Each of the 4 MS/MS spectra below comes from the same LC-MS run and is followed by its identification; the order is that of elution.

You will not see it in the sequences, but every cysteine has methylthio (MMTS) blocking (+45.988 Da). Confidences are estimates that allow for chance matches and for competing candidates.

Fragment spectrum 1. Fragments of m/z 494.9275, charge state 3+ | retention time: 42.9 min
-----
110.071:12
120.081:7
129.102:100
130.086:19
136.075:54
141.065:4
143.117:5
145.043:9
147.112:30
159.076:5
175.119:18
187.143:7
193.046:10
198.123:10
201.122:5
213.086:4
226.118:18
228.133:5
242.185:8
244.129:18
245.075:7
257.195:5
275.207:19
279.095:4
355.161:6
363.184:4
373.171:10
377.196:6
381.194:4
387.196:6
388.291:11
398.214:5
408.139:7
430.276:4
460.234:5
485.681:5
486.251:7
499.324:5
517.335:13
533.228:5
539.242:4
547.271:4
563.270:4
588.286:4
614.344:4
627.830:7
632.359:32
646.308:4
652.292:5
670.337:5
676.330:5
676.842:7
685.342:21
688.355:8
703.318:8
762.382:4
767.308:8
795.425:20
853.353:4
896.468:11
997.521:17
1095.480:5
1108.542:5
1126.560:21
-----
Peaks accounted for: 147.112 -> y1 +K, 275.207 -> y2 +K, 388.291 -> y3 +I, 517.335 -> y4 +E, 632.359 -> y5 +D, 795.425 -> y6 +Y, 398.214 -> y6^2, 896.468 -> y7 +T, 997.521 -> y8 +T, 1126.560 -> y9 +E, 627.830 -> y10^2 +K, 685.342 -> y11^2 +D, 486.251 -> b4, 688.355 -> b6 +TT, 1095.480 -> b9 +YDE, 129.102 -> y1-H2O, 130.086 -> y1-NH3, 257.195 -> y2-H2O, 499.324 -> y4-H2O, 614.344 -> y5-H2O, 1108.542 -> y9-H2O, 676.330 -> y11-H2O^2, 670.337 -> b6-H2O, 539.242 -> b9-H2O^2, 201.122 -> a2, 242.185 -> int(IK), 244.129 -> int(DK), 245.075 -> int(DE), 279.095 -> int(YD), 355.161 -> int(DKE-H2O), 373.171 -> int(DKE), 408.139 -> int(YDE), 136.075 -> Imm-Y
Leading candidate: LDKETTYDEIKK [0.99]
Mass error: -0.5 ppm
Protein match: Glyceraldehyde-3-phosphate dehydrogenase (TDH3, A6ZUK2)
Species: Saccharomyces cerevisiae
Neutral mass: 1481.761 Da

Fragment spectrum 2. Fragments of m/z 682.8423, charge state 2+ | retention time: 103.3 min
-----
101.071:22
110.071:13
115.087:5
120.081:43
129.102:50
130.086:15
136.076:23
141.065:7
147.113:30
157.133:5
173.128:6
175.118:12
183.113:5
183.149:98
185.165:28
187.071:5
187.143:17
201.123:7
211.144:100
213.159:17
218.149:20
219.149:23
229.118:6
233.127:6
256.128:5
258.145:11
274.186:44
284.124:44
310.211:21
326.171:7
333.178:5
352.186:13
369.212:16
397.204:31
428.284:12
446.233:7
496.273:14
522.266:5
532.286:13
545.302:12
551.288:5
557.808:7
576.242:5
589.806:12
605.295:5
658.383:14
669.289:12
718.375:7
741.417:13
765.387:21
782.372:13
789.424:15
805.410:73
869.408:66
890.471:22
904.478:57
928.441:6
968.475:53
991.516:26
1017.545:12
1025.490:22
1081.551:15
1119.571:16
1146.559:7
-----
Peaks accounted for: 147.113 -> y1 +K, 522.266 -> y4 +M(+15.99)VE, 669.289 -> y5 +M(+15.99), 782.372 -> y6 +L, 869.408 -> y7 +S, 968.475 -> y8 +V, 1081.551 -> y9 +L, 589.806 -> y10^2 +P, 187.071 -> b2 +AD, 284.124 -> b3 +P, 397.204 -> b4 +L, 496.273 -> b5 +V, 129.102 -> y1-H2O, 130.086 -> y1-NH3, 258.145 -> y2-H2O, 605.295 -> y5-CH4SO, 718.375 -> y6-CH4SO, 805.410 -> y7-CH4SO, 904.478 -> y8-CH4SO, 532.286 -> y9-H2O^2, 557.808 -> y10-CH4SO^2, 256.128 -> a3, 369.212 -> a4, 310.211 -> int(PLV), 326.171 -> int(DPL)
Leading candidate: ADPLVSLM(+15.99)M(+15.99)VEK [0.99]
Mass error: -2.0 ppm
Protein match: 26S proteasome regulatory subunit 8 homolog (RPT6, Q01939)
Species: Saccharomyces cerevisiae
Neutral mass: 1363.670 Da
Likely also present: FVQTTMLVGDVR/2 at m/z 683.36, with 175.118 -> y1, 274.186 -> y2, 446.233 -> y4, 545.302 -> y5, 658.383 -> y6, 789.424 -> y7, 890.471 -> y8, 991.516 -> y9, 1119.571 -> y10

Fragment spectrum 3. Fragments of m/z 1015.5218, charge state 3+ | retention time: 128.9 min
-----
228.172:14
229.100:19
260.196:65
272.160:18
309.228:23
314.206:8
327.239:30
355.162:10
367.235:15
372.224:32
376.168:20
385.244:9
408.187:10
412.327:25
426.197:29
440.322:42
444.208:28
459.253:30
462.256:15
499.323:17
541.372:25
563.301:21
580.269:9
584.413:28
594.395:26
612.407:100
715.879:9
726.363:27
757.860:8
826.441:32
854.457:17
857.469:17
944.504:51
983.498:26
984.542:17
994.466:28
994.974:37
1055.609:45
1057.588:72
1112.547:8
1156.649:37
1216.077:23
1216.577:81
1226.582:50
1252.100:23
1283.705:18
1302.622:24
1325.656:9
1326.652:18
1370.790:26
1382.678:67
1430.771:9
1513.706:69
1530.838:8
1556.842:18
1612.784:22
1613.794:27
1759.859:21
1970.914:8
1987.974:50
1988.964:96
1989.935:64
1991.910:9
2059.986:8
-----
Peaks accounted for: 260.196 -> y2 +LK, 462.256 -> y4 +SD, 563.301 -> y5 +T, 726.363 -> y6 +Y, 854.457 -> y7 +K, 1989.935 -> y17, 228.172 -> b2 +KV, 327.239 -> b3 +V, 440.322 -> b4 +I, 541.372 -> b5 +T, 612.407 -> b6 +A, 1055.609 -> b11, 1283.705 -> b13 +PM, 1430.771 -> b14 +F, 715.879 -> b14^2, 309.228 -> b3-H2O, 594.395 -> b6-H2O, 1326.652 -> b25-H2O^2, 412.327 -> a4, 584.413 -> a6, 314.206 -> int(VIT), 376.168 -> int(PMF), 385.244 -> int(VITA), 444.208 -> int(PSSTA)
Leading candidate: KVVITAPSSTAPMFVM(+15.99)GVNEDKYTSDLK [0.90]
Mass error: +6.2 ppm
Protein match: Glyceraldehyde-3-phosphate dehydrogenase (TDH3, A6ZUK2)
Species: Saccharomyces cerevisiae
Neutral mass: 3043.544 Da

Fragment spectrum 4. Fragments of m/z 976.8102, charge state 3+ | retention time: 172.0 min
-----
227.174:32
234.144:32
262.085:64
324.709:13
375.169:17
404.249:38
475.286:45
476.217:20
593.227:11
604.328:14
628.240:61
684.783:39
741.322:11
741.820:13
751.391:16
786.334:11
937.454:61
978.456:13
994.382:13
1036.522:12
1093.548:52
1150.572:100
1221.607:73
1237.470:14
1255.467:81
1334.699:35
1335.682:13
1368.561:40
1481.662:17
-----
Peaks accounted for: 234.144 -> y2 +SK, 404.249 -> y4 +GI, 475.286 -> y5 +A, 604.328 -> y6 +E, 751.391 -> y7 +F, 937.454 -> y9 +GE, 1036.522 -> y10 +V, 1093.548 -> y11 +G, 1150.572 -> y12 +G, 1221.607 -> y13 +A, 1334.699 -> y14 +I, 262.085 -> b2 +NM(+15.99), 375.169 -> b3 +I, 476.217 -> b4 +T, 1255.467 -> b12, 1368.561 -> b13 +I, 1237.470 -> b12-H2O, 227.174 -> int(IL)
Leading candidate: NM(+15.99)ITGTSQADCAILIIAGGVGEFEAGISK [0.99]
Mass error: +0.3 ppm
Protein match: Elongation factor 1-alpha (TEF1, P02994)
Species: Saccharomyces cerevisiae
Neutral mass: 2927.409 Da

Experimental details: This one is from Saccharomyces cerevisiae. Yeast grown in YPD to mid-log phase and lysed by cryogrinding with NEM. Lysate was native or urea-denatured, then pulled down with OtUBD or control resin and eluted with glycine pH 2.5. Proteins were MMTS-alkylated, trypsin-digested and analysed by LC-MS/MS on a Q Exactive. Sample details: material: whole cell lysate, affinity pulldown eluate; medium: YPD; time: mid-exponential phase. Proteins were cut into peptides with trypsin. MS instrument: Q Exactive.